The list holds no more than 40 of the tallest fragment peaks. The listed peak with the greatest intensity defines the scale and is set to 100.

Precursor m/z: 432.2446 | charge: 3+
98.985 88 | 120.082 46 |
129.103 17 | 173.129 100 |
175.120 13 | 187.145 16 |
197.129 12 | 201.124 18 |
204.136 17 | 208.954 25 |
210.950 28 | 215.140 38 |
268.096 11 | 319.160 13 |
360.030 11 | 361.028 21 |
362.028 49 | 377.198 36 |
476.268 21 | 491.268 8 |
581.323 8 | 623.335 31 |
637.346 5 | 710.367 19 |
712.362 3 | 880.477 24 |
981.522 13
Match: TVITGIEMFRK (prob. 99%)
Modified residues: none | Chemical formula: C58H99N15O16S | Calculated monoisotopic mass: 1293.7115 Da | Explained intensity: 37% | Bonds covered: 5 of 10 | Residues the ladder does not order: T1-V2, G5-I6, M8-K11
Peak labels: y4 (581.323); y5 (710.367); y7 (880.477); y8 (981.522); y8(2+) (491.268); b2 (201.124); y1-18 (129.103); a2 (173.129); Imm-F (120.082)

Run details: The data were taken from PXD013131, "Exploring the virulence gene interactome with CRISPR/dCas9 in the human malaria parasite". Origin (species): Plasmodium falciparum 3D7. Sample conditions: strain: 3D7. The proteins had been digested by trypsin. Spectra were recorded on Q Exactive HF-X using HCD fragmentation.